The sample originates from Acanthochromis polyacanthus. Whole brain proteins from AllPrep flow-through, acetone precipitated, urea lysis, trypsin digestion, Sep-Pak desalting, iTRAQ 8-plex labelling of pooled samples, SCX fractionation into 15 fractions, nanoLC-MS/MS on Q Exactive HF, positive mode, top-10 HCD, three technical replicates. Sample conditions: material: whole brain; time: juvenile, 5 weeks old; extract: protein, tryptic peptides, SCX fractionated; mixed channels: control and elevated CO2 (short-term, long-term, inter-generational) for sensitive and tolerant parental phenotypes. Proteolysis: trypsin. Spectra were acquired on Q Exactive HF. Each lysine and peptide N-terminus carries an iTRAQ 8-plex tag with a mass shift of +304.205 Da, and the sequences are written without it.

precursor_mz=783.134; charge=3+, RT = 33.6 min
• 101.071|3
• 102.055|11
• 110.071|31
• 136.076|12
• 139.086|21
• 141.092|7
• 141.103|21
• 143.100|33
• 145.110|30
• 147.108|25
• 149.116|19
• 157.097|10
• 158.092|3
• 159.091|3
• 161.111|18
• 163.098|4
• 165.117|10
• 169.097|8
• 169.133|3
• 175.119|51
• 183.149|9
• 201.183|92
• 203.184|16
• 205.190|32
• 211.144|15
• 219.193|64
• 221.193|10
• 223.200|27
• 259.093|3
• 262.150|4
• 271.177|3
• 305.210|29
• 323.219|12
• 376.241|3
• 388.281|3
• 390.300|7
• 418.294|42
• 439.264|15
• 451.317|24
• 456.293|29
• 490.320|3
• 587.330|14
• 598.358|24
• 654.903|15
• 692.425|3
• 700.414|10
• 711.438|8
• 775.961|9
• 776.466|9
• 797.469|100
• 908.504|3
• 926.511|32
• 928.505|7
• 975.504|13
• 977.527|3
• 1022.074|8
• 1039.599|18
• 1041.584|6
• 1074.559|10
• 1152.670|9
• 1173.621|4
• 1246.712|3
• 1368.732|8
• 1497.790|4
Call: LKESELLEPLMPAIR, 0.99
Bonds covered: 11 of 14 | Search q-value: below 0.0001 | Protein match: Coatomer subunit beta (A0A3Q1EGC1) | Position in protein: 127-141 | Taxon: Acanthochromis polyacanthus
Ions assigned:
• 101.071|3 "?"
• 102.055|11 "imm. E"
• 110.071|31 "?"
• 136.076|12 "?"
• 139.086|21 "?"
• 141.092|7 "?"
• 141.103|21 "?"
• 143.100|33 "?"
• 145.110|30 "?"
• 147.108|25 "?"
• 149.116|19 "?"
• 157.097|10 "?"
• 158.092|3 "y(1)-NH3"
• 159.091|3 "?"
• 161.111|18 "?"
• 163.098|4 "?"
• 165.117|10 "?"
• 169.097|8 "?"
• 169.133|3 "?"
• 175.119|51 "y(1)"
• 183.149|9 "?"
• 201.183|92 "?"
• 203.184|16 "?"
• 205.190|32 "?"
• 211.144|15 "?"
• 219.193|64 "?"
• 221.193|10 "?"
• 223.200|27 "?"
• 259.093|3 "?"
• 262.150|4 "?"
• 271.177|3 "y(2)-NH3"
• 305.210|29 "intact tag"
• 323.219|12 "?"
• 376.241|3 "?"
• 388.281|3 "?"
• 390.300|7 "a(1)"
• 418.294|42 "b(1)"
• 439.264|15 "y(4)-NH3"
• 451.317|24 "?"
• 456.293|29 "y(4)"
• 490.320|3 "b(3)²⁺"
• 587.330|14 "y(5)"
• 598.358|24 "b(5)²⁺"
• 654.903|15 "b(6)²⁺"
• 692.425|3 "?"
• 700.414|10 "y(6)"
• 711.438|8 "b(7)²⁺"
• 775.961|9 "b(8)²⁺"
• 776.466|9 "b(8)²⁺ M+1"
• 797.469|100 "y(7)"
• 908.504|3 "y(8)-H2O"
• 926.511|32 "y(8)"
• 928.505|7 "?"
• 975.504|13 "?"
• 977.527|3 "?"
• 1022.074|8 "b(13)-NH3²⁺"
• 1039.599|18 "y(9)"
• 1041.584|6 "?"
• 1074.559|10 "?"
• 1152.670|9 "y(10)"
• 1173.621|4 "?"
• 1246.712|3 "?"
• 1368.732|8 "y(12)"
• 1497.790|4 "y(13)"